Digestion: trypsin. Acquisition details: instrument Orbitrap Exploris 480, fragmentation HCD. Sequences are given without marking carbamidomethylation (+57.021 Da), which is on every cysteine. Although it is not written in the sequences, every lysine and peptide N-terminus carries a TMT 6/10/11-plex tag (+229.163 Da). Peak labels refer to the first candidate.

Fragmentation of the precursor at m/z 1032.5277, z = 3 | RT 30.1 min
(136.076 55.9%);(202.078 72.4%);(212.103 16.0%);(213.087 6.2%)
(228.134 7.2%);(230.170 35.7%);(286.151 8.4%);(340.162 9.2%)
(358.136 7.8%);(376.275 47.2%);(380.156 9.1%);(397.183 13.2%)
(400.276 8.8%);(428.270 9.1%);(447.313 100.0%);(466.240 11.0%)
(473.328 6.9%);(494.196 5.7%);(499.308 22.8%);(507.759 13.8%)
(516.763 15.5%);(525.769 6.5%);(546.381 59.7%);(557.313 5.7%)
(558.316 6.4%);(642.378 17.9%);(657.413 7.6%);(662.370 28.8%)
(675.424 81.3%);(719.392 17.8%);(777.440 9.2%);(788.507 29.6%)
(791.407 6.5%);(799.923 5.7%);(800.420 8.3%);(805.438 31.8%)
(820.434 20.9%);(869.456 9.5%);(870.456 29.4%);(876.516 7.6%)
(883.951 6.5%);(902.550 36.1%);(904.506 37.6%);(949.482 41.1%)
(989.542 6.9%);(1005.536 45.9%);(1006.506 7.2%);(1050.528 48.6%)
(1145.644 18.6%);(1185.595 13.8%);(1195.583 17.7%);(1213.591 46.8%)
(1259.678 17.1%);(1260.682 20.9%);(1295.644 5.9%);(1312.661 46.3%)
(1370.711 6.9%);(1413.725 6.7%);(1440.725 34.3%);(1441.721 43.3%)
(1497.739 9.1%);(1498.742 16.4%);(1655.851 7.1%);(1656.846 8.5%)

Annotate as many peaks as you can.
- y_1, 376.275
- y_2, 447.313
- y_3, 546.381
- y_4, 675.424
- y_5, 788.507
- y_6, 902.550
- y_8, 1145.644
- y_9, 1259.678
- y_12²⁺, 799.923
- y_13, 1655.851
- b_2, 428.270
- b_3, 499.308
- b_4, 662.370
- b_5, 719.392
- b_6, 820.434
- b_7, 949.482
- b_8, 1050.528
- b_9, 1213.591
- b_10, 1312.661
- b_11, 1440.725
- b_12, 1497.739
- y_4-H2O, 657.413
- y_10-NH3, 1370.711
- y_12-NH3²⁺, 791.407
- y_14-NH3²⁺, 883.951
- b_9-H2O, 1195.583
- a_2, 400.276
- a_9, 1185.595
- internal PN, 212.103
- internal VQ, 228.134
- internal PNQ, 340.162
- internal NNE, 358.136
- internal QGPN, 397.183
- imm(Y), 136.076
- tag ion, 230.170
- y_12²⁺ isotope, 800.420
- y_9 isotope, 1260.682
- b_11 isotope, 1441.721
- b_12 isotope, 1498.742
- y_13 isotope, 1656.846

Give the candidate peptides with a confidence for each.
PTAYGTETYVQGPNQNNENLEVAK - secure

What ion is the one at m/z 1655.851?
The m/z 1655.851 peak is y_13, meaning the last 13 residues (GPNQNNENLEVAK), charge 1+.

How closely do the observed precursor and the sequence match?
The calculated m/z comes out at 1032.5277, for an error of 0.0 ppm.